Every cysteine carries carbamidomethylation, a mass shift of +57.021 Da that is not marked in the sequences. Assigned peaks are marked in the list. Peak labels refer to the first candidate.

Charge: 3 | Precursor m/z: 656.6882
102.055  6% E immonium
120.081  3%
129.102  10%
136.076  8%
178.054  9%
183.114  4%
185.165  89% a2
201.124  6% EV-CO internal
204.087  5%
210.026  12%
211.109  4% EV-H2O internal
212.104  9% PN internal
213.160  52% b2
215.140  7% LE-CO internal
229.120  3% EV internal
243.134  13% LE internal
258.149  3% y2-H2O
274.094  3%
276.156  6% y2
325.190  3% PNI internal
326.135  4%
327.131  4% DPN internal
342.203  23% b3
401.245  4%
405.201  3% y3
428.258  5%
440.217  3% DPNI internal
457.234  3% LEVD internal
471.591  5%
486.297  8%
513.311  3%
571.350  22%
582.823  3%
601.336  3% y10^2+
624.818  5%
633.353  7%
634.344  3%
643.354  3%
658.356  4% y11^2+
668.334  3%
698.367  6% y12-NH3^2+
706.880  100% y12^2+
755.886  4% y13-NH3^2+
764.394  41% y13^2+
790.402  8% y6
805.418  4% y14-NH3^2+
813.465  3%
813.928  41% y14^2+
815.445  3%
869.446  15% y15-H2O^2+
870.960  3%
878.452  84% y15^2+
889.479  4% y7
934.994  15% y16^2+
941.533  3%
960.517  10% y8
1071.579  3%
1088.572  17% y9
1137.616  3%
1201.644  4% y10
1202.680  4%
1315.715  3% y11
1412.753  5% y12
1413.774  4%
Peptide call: VLEVDPNIQAVRTQEKE, 0.99
PTMs: none | Calculated monoisotopic mass: 1967.0324 Da | Mass error: +5.3 ppm | Share of listed intensity explained: 80% | Cleavages seen: 13 of 16 | Organism: Homo sapiens | Measured neutral mass: 1967.043 Da | Residues whose order the peaks leave open: R12-Q14, K16-E17

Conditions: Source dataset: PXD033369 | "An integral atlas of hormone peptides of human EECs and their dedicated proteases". The sample derives from Homo sapiens. Conditions of this sample: genotype: wild type. The workflow contained no protease digestion step. Mass spectrometer used: Orbitrap Exploris 480.